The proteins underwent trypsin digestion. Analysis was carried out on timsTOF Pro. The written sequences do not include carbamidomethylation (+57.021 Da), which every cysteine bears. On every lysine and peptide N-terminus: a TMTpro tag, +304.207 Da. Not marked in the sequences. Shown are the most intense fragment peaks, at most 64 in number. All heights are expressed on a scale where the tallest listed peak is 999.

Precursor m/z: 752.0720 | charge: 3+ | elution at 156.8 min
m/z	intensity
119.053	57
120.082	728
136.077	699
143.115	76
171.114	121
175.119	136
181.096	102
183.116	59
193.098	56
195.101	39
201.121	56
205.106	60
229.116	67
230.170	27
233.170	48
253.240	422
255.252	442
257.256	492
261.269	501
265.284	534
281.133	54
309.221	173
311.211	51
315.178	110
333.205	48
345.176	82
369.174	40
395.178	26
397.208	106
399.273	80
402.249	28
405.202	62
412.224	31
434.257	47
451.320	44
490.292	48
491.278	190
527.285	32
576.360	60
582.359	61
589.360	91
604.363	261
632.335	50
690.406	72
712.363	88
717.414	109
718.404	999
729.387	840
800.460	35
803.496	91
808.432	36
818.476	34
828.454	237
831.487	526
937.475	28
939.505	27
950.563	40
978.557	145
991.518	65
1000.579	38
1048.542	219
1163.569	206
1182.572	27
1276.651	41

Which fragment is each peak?
175.119,y1
402.249,y3
632.335,y5
729.387,y6
828.454,y7
991.518,y8
1048.542,y9
1163.569,y10
1276.651,y11
712.363,y12++
434.257,b1
491.278,b2
604.363,b3
718.404,b4
831.487,b5
978.557,b6
690.406,a4
803.496,a5
950.563,a6
171.114,internal GI
201.121,internal LD-CO
229.116,internal LD
120.082,imm. F
136.077,imm. Y

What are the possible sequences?
EGINIFLDGYVPTENLR [very strong, 99%]

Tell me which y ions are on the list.
y1, y3, y5, y6, y7, y8, y9, y10, y11 and y12.

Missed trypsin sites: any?
Count: 0.

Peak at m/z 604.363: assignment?
The ion observed at m/z 604.363 is b3. It represents the first 3 residues (EGI), charge 1+.